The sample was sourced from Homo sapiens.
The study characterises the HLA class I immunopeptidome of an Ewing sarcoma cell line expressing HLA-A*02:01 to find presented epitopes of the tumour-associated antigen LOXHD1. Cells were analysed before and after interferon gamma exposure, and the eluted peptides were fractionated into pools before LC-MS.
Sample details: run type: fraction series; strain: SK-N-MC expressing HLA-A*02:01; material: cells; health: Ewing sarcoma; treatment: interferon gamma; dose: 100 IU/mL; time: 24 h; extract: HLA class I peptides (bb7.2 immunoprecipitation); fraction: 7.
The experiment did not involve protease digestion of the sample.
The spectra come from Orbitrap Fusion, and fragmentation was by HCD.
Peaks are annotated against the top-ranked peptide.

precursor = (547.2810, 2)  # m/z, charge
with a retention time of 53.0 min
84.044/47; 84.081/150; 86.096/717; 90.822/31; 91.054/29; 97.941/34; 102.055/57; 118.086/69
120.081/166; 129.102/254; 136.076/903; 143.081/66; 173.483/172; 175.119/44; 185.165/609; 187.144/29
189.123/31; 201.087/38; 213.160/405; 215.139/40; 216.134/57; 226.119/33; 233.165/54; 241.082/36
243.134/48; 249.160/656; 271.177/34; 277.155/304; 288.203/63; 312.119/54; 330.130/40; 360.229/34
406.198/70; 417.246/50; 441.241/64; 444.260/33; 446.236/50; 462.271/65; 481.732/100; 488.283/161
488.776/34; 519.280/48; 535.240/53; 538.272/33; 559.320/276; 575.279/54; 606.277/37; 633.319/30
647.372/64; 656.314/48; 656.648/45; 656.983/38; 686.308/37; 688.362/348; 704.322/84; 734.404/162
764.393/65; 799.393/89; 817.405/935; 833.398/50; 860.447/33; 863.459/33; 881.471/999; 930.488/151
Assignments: 288.203 (y2 +RL); 417.246 (y3 +E); 488.283 (y4 +A); 559.320 (y5 +A); 688.362 (y6 +E); 817.405 (y7 +E); 930.488 (y8 +L); 277.155 (b2 +YL); 406.198 (b3 +E); 535.240 (b4 +E); 606.277 (b5 +A); 481.732 (b8^2 +AER); 271.177 (y2-17); 799.393 (y7-18); 249.160 (a2); 538.272 (prec-18^2); 143.081 (internal AA); 201.087 (internal EA); 215.139 (internal LE-28); 243.134 (internal LE); 312.119 (internal EEA-18); 330.130 (internal EEA); 84.044 (imm(E-18)); 86.096 (imm(L/I)); 102.055 (imm(E)); 136.076 (imm(Y))
Top hit: YLEEAAERL
Estimated confidence: almost certain
Monoisotopic mass: 1092.5451 Da | Precursor error: +2.1 ppm | Matched intensity: 56% | Bond coverage: 8 of 8 | Protein: tRNA pseudouridine synthase-like 1 (PUSL1, Q8N0Z8) | Residues: 43-51 | Order taken from the database: none